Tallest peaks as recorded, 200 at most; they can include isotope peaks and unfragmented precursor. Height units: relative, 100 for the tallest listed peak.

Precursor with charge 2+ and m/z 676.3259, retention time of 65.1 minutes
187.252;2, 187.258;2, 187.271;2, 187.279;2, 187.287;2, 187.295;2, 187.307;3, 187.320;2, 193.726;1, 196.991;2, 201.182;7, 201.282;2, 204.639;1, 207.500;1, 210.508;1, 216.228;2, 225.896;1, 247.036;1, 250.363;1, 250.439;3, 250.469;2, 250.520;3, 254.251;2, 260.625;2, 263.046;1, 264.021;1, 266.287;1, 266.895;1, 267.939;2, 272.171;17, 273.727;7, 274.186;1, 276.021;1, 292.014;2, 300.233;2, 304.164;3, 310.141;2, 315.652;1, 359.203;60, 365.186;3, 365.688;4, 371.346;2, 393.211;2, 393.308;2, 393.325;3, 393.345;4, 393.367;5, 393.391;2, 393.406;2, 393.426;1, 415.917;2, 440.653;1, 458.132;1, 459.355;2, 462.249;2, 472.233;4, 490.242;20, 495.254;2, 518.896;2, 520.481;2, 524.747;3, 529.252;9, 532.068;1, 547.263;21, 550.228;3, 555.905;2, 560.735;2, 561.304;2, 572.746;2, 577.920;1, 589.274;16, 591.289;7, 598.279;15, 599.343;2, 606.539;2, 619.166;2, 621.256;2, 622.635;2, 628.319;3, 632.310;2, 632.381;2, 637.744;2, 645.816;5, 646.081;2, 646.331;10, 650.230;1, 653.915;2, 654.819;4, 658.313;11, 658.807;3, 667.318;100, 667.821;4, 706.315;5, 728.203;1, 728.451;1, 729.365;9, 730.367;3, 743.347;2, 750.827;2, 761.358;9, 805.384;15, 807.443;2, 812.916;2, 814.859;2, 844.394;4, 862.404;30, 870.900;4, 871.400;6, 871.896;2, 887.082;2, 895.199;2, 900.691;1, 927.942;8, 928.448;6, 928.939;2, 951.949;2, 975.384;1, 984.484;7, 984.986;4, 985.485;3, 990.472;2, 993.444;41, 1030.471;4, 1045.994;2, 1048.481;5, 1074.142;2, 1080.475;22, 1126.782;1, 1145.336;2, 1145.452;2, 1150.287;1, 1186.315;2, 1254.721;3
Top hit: (carb)-LFWTDVGMSPR
Estimated confidence: strong, 90%
Alternatives: none in contention
Modified residues: carbamylation on the N-terminus; Explained intensity: 63%; Cleavages seen: 9 of 10; From protein: Pro-epidermal growth factor (Egf, P01132); Residues: 618-628; Measured neutral mass: 1350.637 Da; Residues whose order the peaks leave open: P10-R11
Annotated peaks: [(272.171, "y2"), (304.164, "b2"), (359.203, "y3"), (462.249, "a3"), (472.233, "b3-H2O"), (490.242, "b3"), (524.747, "y9 2+"), (529.252, "y5-H2O"), (547.263, "y5"), (550.228, "int(FWTD)"), (589.274, "y10-H2O 2+"), (591.289, "b4"), (598.279, "y10 2+"), (628.319, "y6-H2O"), (646.331, "y6"), (667.318, "precursor-H2O 2+"), (667.821, "precursor-H2O 2+ 13C"), (706.315, "b5"), (743.347, "y7-H2O"), (761.358, "y7"), (805.384, "b6"), (844.394, "b7-H2O"), (862.404, "b7"), (993.444, "b8"), (1030.471, "y9-H2O"), (1048.481, "y9"), (1080.475, "b9")]

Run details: The specimen is from Mus musculus. Experimental condition: genotype: humanized sickle cell disease (Townes); material: urinary exosomes. The protein sample was treated with trypsin for digestion. Run on LTQ Orbitrap, fragmented with CID.